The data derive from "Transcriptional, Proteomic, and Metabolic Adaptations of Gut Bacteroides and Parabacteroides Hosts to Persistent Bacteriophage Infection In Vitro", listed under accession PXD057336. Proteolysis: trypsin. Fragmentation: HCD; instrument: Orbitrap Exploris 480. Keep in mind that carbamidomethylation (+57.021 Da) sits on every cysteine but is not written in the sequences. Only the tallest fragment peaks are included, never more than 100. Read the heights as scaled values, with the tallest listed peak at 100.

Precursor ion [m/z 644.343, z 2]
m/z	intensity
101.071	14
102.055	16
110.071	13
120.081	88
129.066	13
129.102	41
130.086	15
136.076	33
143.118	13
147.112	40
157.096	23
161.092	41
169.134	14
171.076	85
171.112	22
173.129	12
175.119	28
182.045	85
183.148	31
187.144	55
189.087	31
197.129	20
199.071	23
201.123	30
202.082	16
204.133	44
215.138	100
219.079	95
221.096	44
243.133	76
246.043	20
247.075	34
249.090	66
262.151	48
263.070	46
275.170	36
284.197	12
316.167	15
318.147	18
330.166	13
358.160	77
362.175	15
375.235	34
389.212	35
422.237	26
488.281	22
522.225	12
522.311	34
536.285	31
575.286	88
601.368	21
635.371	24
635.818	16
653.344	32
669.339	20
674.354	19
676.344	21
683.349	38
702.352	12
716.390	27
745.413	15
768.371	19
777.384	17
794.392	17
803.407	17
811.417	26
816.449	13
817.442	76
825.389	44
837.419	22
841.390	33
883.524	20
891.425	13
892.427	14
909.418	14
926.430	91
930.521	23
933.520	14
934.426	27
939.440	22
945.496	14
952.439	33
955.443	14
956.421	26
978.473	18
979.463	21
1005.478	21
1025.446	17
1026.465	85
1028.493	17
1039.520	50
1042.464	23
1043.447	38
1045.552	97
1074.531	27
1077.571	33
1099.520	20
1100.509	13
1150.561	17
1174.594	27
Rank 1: IEDITDIVNQK
Probability: 0.99
Modifications: none
Chemical formula: C55H94N14O21
Calculated mass: 1286.6718 Da
Intensity explained: 23%
Bonds covered: 10 of 10
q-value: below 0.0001
Precursor neutral mass: 1286.671 Da
Ion assignments: 101.071 (imm. Q), 102.055 (imm. E), 129.102 (y1-H2O), 130.086 (y1-NH3), 147.112 (y1), 215.138 (a2), 243.133 (b2), 275.170 (y2), 330.166 (a3), 358.160 (b3), 389.212 (y3), 488.281 (y4), 601.368 (y5), 716.390 (y6), 817.442 (y7), 930.521 (y8), 1045.552 (y9), 1174.594 (y10)
Probably mixed in: M(+15.99)TIDQFNFAGK, charge 2, m/z 644.30; its peaks: 204.133 (y2), 249.090 (b2), 362.175 (b3), 422.237 (y4), 536.285 (y5), 683.349 (y6), 926.430 (y8), 1039.520 (y9)